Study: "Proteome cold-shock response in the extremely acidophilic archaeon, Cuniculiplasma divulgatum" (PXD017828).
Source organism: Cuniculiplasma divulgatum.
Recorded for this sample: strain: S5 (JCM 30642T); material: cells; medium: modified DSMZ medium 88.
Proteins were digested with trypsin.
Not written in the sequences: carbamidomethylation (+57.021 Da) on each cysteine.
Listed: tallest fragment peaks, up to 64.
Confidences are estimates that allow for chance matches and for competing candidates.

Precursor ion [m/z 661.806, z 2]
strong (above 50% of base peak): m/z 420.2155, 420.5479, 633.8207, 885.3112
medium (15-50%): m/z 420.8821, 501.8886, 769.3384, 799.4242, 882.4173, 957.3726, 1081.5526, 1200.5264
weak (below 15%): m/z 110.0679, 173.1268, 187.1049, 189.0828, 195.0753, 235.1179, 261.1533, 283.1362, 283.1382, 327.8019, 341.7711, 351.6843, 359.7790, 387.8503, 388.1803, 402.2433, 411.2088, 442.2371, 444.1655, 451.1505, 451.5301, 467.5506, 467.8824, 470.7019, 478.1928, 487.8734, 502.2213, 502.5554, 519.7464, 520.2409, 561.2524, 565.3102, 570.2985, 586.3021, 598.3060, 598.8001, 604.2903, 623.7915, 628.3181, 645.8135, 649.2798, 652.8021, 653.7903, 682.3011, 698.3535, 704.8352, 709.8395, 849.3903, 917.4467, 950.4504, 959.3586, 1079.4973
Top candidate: DKETSIEETDR, probable
Molecular formula: C52H87N15O25
Calculated mass: 1321.5998 Da
Intensity explained: 6%
Bonds covered: 7 of 10
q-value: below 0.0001
Protein's organism: Cuniculiplasma divulgatum
Neutral mass: 1321.597 Da
Assigned peaks: y4 (520.2409), y5 (649.2798), y7 (849.3903), y8 (950.4504), y9 (1079.4973), y10^2+ (604.2903), b5 (561.2524), y4-H2O (502.2213), precursor-H2O^2+ (652.8021)